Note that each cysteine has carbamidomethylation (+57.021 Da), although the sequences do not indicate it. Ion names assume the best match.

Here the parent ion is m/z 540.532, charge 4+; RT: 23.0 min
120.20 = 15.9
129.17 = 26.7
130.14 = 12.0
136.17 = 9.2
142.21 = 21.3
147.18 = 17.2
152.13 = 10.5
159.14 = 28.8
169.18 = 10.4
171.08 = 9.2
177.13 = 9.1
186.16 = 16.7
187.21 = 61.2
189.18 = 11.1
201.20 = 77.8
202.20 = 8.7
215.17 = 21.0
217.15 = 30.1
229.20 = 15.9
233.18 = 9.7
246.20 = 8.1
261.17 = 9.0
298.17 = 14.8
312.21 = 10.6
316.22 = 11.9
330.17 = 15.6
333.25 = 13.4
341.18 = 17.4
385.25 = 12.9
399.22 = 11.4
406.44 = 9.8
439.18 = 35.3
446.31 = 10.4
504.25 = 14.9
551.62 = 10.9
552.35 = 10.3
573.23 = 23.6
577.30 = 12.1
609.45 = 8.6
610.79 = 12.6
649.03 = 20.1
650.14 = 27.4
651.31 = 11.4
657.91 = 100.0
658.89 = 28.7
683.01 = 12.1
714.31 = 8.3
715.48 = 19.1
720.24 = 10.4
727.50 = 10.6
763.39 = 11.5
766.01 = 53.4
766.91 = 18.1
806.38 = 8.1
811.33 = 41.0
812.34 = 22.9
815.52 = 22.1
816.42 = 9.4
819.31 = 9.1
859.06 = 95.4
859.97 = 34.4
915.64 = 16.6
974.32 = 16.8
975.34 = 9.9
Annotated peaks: 129.17: y1-H2O; 136.17: Y immonium; 147.18: y1; 187.21: a2; 215.17: b2; 246.20: y2; 312.21: b3-H2O; 330.17: b3; 333.25: y3; 439.18: y11 3+; 446.31: y4; 551.62: y9 2+; 577.30: y5; 609.45: y10 2+; 657.91: y11 2+; 714.31: y6; 715.48: y12 2+; 766.01: y13 2+; 811.33: y7; 812.34: y7 13C; 815.52: y14 2+; 859.06: y15 2+; 915.64: y16 2+; 974.32: y8; 975.34: y8 13C
First choice: LTDISVTDPDKYPHMLSVK (confident)
Calculated mass: 2158.0980 Da | Share of listed intensity explained: 51% | Backbone bonds with an ion: 17 of 18 | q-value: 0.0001

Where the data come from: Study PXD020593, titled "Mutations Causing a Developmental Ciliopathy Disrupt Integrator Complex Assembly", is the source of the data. The study covers Drosophila melanogaster and Homo sapiens. Sample details: strain: S2. Proteins were proteolysed with trypsin. Source instrument: Orbitrap Fusion. MS2 resolution: low (0.5 m/z tolerance).